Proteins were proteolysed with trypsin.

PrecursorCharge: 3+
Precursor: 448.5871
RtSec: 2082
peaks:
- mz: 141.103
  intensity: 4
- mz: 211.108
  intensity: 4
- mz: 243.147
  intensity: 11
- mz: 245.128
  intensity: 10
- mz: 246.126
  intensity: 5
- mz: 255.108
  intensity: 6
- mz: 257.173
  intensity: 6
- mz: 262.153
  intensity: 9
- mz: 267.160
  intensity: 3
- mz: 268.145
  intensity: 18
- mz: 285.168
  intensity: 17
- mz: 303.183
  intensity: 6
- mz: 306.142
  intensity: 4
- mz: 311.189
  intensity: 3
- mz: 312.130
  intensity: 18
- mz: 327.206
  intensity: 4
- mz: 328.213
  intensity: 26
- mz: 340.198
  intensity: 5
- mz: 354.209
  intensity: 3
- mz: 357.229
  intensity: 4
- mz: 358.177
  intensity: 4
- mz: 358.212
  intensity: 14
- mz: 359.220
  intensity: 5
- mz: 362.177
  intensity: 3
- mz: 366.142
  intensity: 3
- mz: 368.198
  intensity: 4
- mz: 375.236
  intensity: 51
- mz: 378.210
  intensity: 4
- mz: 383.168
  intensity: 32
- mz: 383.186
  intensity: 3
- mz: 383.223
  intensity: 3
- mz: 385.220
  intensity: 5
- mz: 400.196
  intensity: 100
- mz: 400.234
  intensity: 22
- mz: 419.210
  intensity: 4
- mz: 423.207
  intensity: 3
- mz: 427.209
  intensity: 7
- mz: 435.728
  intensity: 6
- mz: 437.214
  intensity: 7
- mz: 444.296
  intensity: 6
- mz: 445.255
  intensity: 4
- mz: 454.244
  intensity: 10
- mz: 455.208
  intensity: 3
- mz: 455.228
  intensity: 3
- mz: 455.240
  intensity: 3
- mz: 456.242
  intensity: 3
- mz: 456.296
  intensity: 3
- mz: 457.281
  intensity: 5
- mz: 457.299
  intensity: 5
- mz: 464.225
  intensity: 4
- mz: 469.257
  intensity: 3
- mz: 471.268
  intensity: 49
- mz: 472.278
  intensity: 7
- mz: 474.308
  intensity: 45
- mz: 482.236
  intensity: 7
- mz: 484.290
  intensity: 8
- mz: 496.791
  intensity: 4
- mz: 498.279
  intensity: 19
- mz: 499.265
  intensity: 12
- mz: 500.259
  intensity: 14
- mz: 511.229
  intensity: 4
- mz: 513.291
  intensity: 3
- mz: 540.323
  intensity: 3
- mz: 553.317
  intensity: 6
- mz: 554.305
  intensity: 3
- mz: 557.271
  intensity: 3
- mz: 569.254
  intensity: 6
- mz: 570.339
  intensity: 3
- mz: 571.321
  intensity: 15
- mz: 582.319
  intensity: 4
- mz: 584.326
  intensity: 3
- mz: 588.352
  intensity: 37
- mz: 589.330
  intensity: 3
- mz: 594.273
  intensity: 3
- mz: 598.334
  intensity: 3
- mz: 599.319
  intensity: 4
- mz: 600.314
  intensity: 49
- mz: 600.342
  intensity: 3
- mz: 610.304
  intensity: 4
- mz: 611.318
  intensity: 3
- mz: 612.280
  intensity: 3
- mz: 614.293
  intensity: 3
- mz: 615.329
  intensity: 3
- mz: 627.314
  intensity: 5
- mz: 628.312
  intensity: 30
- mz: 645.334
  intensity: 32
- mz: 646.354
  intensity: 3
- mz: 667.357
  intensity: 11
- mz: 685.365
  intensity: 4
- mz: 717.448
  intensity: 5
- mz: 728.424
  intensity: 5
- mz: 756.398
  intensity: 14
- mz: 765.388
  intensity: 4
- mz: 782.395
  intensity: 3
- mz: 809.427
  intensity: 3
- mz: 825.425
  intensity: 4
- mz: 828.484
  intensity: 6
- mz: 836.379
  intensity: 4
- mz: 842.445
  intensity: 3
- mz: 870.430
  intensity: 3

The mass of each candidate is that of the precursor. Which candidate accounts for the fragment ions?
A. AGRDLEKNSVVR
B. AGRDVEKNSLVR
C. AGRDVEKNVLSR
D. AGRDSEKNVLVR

Choose C, AGRDVEKNVLSR. Matching the b and y ions to the spectrum gives 2 for A, 9 for B, 11 for C and 2 for D.

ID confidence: 0.99
Ions assigned:
- y2 +SR, 262.153
- y3 +L, 375.236
- y4 +V, 474.308
- y5 +N, 588.352
- b3 +AGR, 285.168
- b4 +D, 400.196
- b5 +V, 499.265
- b6 +E, 628.312
- b7 +K, 756.398
- b8 +N, 870.430
- b8(2+), 435.728
- y2-NH3, 245.128
- y3-H2O, 357.229
- y3-NH3, 358.212
- y4-H2O, 456.296
- y4-NH3, 457.281
- y5-H2O, 570.339
- y5-NH3, 571.321
- b3-H2O, 267.160
- b3-NH3, 268.145
- b4-NH3, 383.168
- b5-NH3, 482.236
- b6-H2O, 610.304
- b6-NH3(2+), 306.142
- b8-NH3(2+), 427.209
- a3, 257.173
- a5, 471.268
- a6, 600.314
- internal-KN, 243.147
- internal-NVL, 327.206